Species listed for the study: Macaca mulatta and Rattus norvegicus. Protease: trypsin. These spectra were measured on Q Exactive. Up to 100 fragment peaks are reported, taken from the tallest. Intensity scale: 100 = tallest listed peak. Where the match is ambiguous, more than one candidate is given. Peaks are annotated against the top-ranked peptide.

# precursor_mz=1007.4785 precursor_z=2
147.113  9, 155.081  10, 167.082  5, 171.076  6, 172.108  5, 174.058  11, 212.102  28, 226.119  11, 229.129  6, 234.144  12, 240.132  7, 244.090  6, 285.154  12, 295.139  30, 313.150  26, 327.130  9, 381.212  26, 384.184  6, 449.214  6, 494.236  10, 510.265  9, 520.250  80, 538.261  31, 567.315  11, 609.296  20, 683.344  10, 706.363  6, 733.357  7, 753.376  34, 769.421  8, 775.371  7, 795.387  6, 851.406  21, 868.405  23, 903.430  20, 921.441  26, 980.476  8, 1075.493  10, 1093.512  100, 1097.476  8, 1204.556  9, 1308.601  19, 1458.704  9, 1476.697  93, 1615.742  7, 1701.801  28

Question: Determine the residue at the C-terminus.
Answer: Lysine (K)

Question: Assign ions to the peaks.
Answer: y(11) (1093.51), y(15) (1476.70), b(7)-H2O (520.25), y(7) (753.38), b(7) (538.26), b(4)-H2O (295.14), y(18) (1701.80), b(3) (212.10), b(11) (921.44), y(3) (381.21), b(4) (313.15), y(8) (868.41), y(18)^2+ (851.41), b(11)-H2O (903.43), y(13) (1308.60), y(2) (234.14), a(4) (285.15), internal-QP (226.12), y(5) (567.32), y(11)-H2O (1075.49), b(2) (155.08), a(7) (510.27), y(1) (147.11), y(12)-NH3 (1204.56), b(19)-H2O (1615.74), b(10)-H2O (775.37), internal-APA (240.13), b(6)-H2O (449.21), internal-PASQ (384.18)

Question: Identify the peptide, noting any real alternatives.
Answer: PGGTPGAPASQPGADGESVFSK
Match probability: 0.99

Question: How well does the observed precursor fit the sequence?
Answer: The m/z calculates to 1007.4793, so the error is -0.7 ppm.

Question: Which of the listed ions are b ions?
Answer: b2, b3, b4, b7 and b11.